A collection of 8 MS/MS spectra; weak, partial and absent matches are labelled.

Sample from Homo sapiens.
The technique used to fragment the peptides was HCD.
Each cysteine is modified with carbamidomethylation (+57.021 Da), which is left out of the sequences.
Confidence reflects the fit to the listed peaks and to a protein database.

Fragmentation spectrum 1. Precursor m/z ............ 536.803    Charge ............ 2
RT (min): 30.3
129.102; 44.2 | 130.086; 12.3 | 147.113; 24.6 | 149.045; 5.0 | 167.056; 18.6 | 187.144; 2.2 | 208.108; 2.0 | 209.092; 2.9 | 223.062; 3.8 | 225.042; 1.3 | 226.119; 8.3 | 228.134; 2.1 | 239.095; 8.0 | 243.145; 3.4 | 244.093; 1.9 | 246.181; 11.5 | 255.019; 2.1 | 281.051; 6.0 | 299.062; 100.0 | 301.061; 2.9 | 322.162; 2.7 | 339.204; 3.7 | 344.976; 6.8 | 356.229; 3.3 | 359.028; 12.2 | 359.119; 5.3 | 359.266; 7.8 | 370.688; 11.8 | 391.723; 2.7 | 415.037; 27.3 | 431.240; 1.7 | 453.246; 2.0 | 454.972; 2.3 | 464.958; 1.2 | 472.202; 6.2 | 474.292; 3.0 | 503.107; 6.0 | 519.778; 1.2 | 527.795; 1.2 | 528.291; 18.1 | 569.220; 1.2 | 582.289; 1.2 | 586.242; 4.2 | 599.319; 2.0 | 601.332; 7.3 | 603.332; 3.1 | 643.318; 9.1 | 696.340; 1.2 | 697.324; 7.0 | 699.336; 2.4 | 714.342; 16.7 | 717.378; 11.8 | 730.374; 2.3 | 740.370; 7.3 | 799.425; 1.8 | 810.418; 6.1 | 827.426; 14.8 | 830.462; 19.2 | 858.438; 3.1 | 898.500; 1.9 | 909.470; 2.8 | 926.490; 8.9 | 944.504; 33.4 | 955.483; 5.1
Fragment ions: 147.113 [y1+] | 246.181 [y2+] | 359.266 [y3+] | 474.292 [y4+] | 603.332 [y5+] | 717.378 [y6+] | 830.462 [y7+] | 944.504 [y8+] | 243.145 [b2+] | 356.229 [b3+] | 599.319 [b5+] | 714.342 [b6+] | 827.426 [b7+] | 926.490 [b8+] | 129.102 [y1-H2O+] | 130.086 [y1-NH3+] | 226.119 [b2-NH3+] | 339.204 [b3-NH3+] | 453.246 [b4-NH3+] | 582.289 [b5-NH3+] | 909.470 [b8-NH3+] | 799.425 [a7+] | 898.500 [a8+] | 527.795 [prec-H2O++] | 528.291 [prec-NH3++] | 359.119 [int. NED] | 472.202 [int. INED]
Assignment: KNINEDIVK [very strong]
Modifications: none; Intensity explained: 48%

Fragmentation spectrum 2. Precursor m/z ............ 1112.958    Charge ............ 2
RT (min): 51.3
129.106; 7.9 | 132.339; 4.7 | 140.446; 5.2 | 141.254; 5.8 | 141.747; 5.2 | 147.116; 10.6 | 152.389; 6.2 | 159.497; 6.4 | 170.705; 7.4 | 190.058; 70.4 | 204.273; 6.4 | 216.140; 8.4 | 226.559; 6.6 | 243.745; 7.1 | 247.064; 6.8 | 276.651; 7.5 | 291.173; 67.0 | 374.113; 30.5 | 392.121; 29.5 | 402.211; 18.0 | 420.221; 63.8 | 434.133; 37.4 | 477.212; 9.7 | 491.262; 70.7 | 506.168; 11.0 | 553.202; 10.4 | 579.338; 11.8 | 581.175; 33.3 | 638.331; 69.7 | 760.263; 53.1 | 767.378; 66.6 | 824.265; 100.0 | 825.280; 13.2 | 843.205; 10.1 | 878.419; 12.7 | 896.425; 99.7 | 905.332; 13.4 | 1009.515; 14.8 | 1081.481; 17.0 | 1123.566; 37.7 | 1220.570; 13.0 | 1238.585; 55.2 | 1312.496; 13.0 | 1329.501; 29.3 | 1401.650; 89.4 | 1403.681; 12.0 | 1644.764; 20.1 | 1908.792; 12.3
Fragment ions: none
Assignment: TMEDMNEYSNIEEFAEGSK at M+1 [very weak]; TMEDMN[Deamidated]EYSNIEEFAEGSK [very weak]; TMEDMNEYSN[Deamidated]IEEFAEGSK [very weak]

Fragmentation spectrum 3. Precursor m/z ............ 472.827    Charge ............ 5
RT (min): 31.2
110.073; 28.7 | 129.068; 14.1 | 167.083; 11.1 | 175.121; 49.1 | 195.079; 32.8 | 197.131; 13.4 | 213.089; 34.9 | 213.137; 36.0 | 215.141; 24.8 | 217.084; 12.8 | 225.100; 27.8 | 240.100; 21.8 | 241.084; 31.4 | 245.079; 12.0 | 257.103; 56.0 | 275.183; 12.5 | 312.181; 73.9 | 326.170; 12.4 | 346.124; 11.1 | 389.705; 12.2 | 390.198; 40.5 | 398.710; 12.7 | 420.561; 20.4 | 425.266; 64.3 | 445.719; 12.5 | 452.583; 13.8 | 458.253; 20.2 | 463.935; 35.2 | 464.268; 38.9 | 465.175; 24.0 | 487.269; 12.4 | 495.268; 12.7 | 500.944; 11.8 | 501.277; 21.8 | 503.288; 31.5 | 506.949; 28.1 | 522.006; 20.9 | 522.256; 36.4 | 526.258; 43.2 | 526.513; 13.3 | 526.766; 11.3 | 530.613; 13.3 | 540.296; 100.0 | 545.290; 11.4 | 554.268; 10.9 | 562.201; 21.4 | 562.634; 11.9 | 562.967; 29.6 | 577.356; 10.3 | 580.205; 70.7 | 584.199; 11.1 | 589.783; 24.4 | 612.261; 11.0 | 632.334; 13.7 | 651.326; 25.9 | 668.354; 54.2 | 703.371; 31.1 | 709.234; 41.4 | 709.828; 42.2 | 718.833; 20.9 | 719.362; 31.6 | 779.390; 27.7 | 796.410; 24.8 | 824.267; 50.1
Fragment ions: 175.121 [y1+] | 312.181 [y2+] | 425.266 [y3+] | 213.137 [y3++] | 540.296 [y4+] | 668.354 [y5+] | 796.410 [y6+] | 398.710 [y6++] | 463.935 [y11+++] | 506.949 [y12+++] | 545.290 [y13+++] | 346.124 [b3+] | 718.833 [b12++] | 651.326 [y5-NH3+] | 326.170 [y5-NH3++] | 779.390 [y6-NH3+] | 389.705 [y6-H2O++] | 390.198 [y6-NH3++] | 241.084 [b2-H2O+] | 465.175 [b4-H2O+] | 580.205 [b5-H2O+] | 824.267 [b7-H2O+] | 612.261 [b10-NH3++] | 709.828 [b12-H2O++] | 197.131 [int. PV] | 217.084 [int. ES] | 225.100 [int. SH] | 245.079 [int. DE] | 110.073 [H immonium] | 464.268 [y11+++ 13C]
Assignment: EESHDEDEIRPVQQQDLHR [very strong]
Modifications: none; Intensity explained: 58%

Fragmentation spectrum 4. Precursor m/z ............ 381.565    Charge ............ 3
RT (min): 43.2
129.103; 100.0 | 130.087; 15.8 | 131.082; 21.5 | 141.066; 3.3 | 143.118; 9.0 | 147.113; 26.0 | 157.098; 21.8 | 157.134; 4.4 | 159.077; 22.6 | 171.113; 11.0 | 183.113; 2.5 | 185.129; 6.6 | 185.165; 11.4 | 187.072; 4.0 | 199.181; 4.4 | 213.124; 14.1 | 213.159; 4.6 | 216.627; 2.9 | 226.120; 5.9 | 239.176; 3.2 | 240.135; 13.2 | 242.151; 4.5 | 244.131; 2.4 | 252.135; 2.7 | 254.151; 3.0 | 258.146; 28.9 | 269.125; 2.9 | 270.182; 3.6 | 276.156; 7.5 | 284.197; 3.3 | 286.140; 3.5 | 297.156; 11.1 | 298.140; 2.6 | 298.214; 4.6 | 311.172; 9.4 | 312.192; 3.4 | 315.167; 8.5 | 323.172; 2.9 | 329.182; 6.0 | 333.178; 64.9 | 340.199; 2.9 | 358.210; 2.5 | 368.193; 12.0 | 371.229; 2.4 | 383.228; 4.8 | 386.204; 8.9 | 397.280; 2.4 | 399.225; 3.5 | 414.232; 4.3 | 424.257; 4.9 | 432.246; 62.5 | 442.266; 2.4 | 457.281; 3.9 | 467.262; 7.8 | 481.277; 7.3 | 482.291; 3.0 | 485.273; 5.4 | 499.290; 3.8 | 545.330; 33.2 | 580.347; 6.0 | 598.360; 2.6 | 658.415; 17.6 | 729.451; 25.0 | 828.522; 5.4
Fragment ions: 147.113 [y1+] | 276.156 [y2+] | 333.178 [y3+] | 432.246 [y4+] | 216.627 [y4++] | 545.330 [y5+] | 658.415 [y6+] | 729.451 [y7+] | 828.522 [y8+] | 157.098 [b2+] | 244.131 [b3+] | 315.167 [b4+] | 414.232 [b5+] | 485.273 [b6+] | 598.360 [b7+] | 130.087 [y1-NH3+] | 258.146 [y2-H2O+] | 226.120 [b3-H2O+] | 297.156 [b4-H2O+] | 467.262 [b6-H2O+] | 580.347 [b7-H2O+] | 129.103 [a2+] | 457.281 [a6+] | 131.082 [int. SA-CO] | 141.066 [int. SA-H2O] | 143.118 [int. AV-CO] | 157.134 [int. AL-CO] | 159.077 [int. SA] | 171.113 [int. AV] | 185.129 [int. AL] | 185.165 [int. LV-CO] | 187.072 [int. GE] | 213.159 [int. LV] | 242.151 [int. AVA] | 270.182 [int. LVG] | 284.197 [int. VAL] | 286.140 [int. VGE] | 298.214 [int. ALL] | 329.182 [int. SAVA] | 397.280 [int. VALL] | 399.225 [int. LVGE]
Assignment: GVSAVALLVGEK [very strong]
Modifications: none; Intensity explained: 83%

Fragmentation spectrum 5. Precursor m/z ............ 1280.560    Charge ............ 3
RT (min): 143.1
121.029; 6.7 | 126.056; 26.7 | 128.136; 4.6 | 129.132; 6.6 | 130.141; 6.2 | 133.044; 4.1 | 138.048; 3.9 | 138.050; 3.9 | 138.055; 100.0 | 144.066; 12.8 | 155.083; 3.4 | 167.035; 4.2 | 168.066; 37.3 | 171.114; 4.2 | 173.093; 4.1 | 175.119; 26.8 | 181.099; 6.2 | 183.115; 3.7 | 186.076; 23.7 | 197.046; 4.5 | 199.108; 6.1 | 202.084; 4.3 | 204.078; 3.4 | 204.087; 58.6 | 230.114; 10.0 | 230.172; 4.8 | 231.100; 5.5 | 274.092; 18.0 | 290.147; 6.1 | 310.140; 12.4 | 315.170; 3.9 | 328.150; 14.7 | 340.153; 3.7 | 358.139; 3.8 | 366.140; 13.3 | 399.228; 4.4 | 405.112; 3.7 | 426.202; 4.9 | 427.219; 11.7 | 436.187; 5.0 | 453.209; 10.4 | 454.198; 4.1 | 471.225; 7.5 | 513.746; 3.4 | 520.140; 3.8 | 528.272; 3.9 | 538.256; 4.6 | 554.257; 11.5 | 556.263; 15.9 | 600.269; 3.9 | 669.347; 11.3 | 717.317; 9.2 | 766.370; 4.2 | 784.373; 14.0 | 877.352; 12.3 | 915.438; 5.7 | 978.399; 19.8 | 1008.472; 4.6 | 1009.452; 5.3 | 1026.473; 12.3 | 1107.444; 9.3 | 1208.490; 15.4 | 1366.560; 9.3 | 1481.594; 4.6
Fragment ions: 175.119 [y1+] | 290.147 [y2+] | 453.209 [y3+] | 554.257 [y4+] | 717.317 [y5+] | 877.352 [y6+] | 978.399 [y7+] | 1107.444 [y8+] | 1208.490 [y9+] | 1366.560 [y11+] | 1481.594 [y12+] | 199.108 [b2+] | 328.150 [b3+] | 427.219 [b4+] | 556.263 [b5+] | 669.347 [b6+] | 784.373 [b7+] | 1026.473 [b9+] | 436.187 [y3-NH3+] | 181.099 [b2-H2O+] | 310.140 [b3-H2O+] | 538.256 [b5-H2O+] | 1008.472 [b9-H2O+] | 1009.452 [b9-NH3+] | 171.114 [a2+] | 358.139 [int. DNQ] | 133.044 [C(cam) immonium]
Assignment: PTEVELDNQIVTATQSNICDEDSATETCYTYDR at M+1 [strong]
Modifications: only the fixed ones; Intensity explained: 39%

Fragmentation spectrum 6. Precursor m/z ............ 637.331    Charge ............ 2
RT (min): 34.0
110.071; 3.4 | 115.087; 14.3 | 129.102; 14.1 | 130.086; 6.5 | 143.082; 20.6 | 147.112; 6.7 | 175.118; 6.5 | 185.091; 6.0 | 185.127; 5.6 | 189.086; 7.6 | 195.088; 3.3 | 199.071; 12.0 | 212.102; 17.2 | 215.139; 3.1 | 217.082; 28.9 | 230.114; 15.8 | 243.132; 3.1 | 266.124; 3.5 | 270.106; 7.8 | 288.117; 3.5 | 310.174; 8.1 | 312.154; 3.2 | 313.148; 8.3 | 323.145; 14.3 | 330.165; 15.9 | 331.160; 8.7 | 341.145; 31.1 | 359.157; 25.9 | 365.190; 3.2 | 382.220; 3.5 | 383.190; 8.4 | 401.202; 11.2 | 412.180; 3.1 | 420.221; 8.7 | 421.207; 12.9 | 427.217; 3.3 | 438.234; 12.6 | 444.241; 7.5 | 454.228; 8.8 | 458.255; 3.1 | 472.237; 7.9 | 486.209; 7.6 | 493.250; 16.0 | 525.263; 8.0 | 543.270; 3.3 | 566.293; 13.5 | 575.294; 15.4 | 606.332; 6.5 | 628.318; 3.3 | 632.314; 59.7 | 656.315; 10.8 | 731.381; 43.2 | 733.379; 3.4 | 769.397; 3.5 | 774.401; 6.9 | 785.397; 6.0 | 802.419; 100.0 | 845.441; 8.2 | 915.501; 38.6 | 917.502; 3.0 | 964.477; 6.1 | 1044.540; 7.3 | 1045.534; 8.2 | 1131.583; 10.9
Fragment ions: 147.112 [y1+] | 310.174 [y2+] | 438.234 [y3+] | 575.294 [y4+] | 632.314 [y5+] | 731.381 [y6+] | 802.419 [y7+] | 915.501 [y8+] | 458.255 [y8++] | 1044.540 [y9+] | 1131.583 [y10+] | 566.293 [y10++] | 143.082 [b2+] | 230.114 [b3+] | 359.157 [b4+] | 472.237 [b5+] | 543.270 [b6+] | 964.477 [b10+] | 129.102 [y1-H2O+] | 130.086 [y1-NH3+] | 420.221 [y3-H2O+] | 421.207 [y3-NH3+] | 785.397 [y7-NH3+] | 212.102 [b3-H2O+] | 341.145 [b4-H2O+] | 454.228 [b5-H2O+] | 525.263 [b6-H2O+] | 115.087 [a2+] | 331.160 [a4+] | 444.241 [a5+] | 628.318 [prec-H2O++] | 185.127 [int. IA] | 189.086 [int. SE-CO] | 195.088 [int. GH] | 199.071 [int. SE-H2O] | 215.139 [int. EI-CO] | 217.082 [int. SE] | 243.132 [int. EI] | 266.124 [int. HQ] | 270.106 [int. ASE-H2O] | 288.117 [int. ASE] | 312.154 [int. SEI-H2O] | 323.145 [int. GHQ] | 330.165 [int. SEI] | 365.190 [int. AVGH] | 401.202 [int. ASEI] | 486.209 [int. GHQY] | 110.071 [H immonium]
Assignment: AASEIAVGHQYK [very strong]
Modifications: none; Intensity explained: 87%

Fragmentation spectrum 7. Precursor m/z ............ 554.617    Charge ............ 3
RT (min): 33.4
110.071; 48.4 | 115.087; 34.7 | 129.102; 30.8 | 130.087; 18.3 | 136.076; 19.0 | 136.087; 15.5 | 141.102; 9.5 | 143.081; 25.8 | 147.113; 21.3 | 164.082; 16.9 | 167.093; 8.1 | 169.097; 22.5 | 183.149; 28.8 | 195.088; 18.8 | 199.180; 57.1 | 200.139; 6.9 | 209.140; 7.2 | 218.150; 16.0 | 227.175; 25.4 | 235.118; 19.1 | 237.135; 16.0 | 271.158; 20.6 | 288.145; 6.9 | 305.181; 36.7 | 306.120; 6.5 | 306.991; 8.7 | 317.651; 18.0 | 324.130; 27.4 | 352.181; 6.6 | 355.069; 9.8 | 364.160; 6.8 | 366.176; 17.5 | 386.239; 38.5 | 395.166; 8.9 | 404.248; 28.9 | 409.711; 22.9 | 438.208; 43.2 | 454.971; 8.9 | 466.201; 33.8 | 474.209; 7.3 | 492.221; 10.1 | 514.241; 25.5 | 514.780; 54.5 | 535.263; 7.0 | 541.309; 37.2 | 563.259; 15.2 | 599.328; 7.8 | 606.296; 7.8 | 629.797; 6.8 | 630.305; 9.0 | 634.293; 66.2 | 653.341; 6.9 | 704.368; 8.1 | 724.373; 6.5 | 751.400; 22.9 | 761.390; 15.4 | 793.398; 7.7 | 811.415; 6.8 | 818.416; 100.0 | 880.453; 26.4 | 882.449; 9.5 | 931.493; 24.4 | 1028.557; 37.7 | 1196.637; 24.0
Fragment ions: 147.113 [y1+] | 218.150 [y2+] | 305.181 [y3+] | 404.248 [y4+] | 541.309 [y5+] | 271.158 [y5++] | 704.368 [y6+] | 761.390 [y7+] | 818.416 [y8+] | 409.711 [y8++] | 931.493 [y9+] | 1028.557 [y10+] | 514.780 [y10++] | 1196.637 [y12+] | 143.081 [b2+] | 466.201 [b5+] | 563.259 [b6+] | 634.293 [b7+] | 317.651 [b7++] | 366.176 [b8++] | 629.797 [b13++] | 129.102 [y1-H2O+] | 130.087 [y1-NH3+] | 200.139 [y2-H2O+] | 386.239 [y4-H2O+] | 115.087 [a2+] | 438.208 [a5+] | 535.263 [a6+] | 606.296 [a7+] | 141.102 [int. PA-CO] | 167.093 [int. GH-CO] | 169.097 [int. PA] | 195.088 [int. GH] | 209.140 [int. HV-CO] | 235.118 [int. HP] | 237.135 [int. HV] | 306.120 [int. EGH-H2O] | 324.130 [int. EGH] | 395.166 [int. AEGH] | 110.071 [H immonium] | 136.076 [Y immonium] | 630.305 [b13++ 13C]
Assignment: AAEGHPAPLGGYHVSAK [very strong]
Modifications: none; Intensity explained: 76%

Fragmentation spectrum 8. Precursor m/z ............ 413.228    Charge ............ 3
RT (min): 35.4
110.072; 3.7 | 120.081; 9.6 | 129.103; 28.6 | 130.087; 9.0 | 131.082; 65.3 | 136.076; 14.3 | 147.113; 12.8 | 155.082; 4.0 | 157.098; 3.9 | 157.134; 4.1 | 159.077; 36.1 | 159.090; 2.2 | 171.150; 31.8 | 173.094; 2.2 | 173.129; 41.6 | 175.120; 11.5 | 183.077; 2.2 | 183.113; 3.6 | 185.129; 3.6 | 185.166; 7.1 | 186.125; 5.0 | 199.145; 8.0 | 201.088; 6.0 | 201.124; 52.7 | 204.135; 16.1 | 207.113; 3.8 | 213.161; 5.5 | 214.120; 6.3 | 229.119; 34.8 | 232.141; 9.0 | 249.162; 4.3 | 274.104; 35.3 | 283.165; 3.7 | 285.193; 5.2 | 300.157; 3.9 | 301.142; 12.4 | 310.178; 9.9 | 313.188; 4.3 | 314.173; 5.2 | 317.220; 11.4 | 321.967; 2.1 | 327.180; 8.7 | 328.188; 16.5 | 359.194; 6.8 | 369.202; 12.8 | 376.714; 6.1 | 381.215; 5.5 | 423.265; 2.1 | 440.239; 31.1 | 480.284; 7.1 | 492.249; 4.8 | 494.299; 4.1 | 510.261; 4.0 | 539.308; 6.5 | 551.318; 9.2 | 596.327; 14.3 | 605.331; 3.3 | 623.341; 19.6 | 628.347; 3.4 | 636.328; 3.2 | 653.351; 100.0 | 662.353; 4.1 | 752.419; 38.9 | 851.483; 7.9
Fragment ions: 175.120 [y1+] | 232.141 [y2+] | 369.202 [y3+] | 440.239 [y4+] | 539.308 [y5+] | 596.327 [y6+] | 653.351 [y7+] | 327.180 [y7++] | 752.419 [y8+] | 376.714 [y8++] | 851.483 [y9+] | 159.077 [b2+] | 274.104 [b3+] | 636.328 [y7-NH3+] | 131.082 [a2+] | 129.103 [int. VG-CO] | 157.098 [int. VG] | 171.150 [int. VV-CO] | 185.166 [int. IV-CO] | 199.145 [int. VV] | 201.124 [int. DI-CO] | 213.161 [int. IV] | 214.120 [int. VGG] | 229.119 [int. DI] | 300.157 [int. ADI] | 313.188 [int. VVGG] | 328.188 [int. DIV] | 110.072 [H immonium]
Assignment: SADIVVGGVAHGR [very strong]
Modifications: none; Intensity explained: 69%